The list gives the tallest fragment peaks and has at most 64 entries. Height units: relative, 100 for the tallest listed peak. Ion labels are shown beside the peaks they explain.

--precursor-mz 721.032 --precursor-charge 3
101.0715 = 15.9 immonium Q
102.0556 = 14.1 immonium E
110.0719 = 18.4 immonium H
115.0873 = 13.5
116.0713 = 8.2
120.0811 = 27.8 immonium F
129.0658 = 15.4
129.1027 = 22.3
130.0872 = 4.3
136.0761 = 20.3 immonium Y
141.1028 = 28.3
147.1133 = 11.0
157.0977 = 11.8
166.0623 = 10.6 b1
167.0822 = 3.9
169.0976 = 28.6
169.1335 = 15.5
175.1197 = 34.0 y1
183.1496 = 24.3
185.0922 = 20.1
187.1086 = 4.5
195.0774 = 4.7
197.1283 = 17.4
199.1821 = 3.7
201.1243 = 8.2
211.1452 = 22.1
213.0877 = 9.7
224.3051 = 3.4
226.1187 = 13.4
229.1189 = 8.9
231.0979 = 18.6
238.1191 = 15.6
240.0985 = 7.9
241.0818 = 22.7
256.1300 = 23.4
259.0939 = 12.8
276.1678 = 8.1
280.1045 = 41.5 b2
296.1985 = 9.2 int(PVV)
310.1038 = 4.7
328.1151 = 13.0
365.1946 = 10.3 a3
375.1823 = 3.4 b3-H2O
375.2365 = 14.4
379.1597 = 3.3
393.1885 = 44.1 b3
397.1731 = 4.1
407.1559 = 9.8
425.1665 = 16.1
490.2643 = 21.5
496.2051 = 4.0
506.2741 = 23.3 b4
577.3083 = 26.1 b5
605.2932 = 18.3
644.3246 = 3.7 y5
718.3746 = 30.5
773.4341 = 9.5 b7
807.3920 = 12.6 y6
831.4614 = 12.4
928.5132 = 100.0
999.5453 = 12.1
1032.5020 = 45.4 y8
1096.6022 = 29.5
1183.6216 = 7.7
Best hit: (fo)-HNLIAPVVEQPQYNAFHR
Match probability: 90%
Matched intensity: 34% | Cleavages seen: 10 of 17 | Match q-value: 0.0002 | Source protein: NADP-dependent oxidoreductase domain-containing protein (SMACR_00541, A0A8S8ZX50) | Location: 237-254 | Observed mass: 2160.074 Da | Stretches of unproven order: P6-V7, V8-Q10, P11-Q12, N14-H17

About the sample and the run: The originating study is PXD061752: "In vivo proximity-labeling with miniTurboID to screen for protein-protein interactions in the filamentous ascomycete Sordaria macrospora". Source organism: Sordaria macrospora. Mycelium grown 3 days in BMM, biotin pulse; lysis, Strep-Tactin affinity capture of biotinylated proteins, SDS-PAGE, in-gel trypsin digestion, C18 StageTips; nanoLC C18 on Q Exactive HF, data-dependent top10 HCD; MaxQuant LFQ. Experimental condition: material: mycelium, biotin affinity-enriched proteins; medium: Biomalt maize medium. Protein digestion was performed with trypsin. Instrument of acquisition: Q Exactive HF. Fragment peaks have been charge-reduced to 1+ wherever their charge could be determined.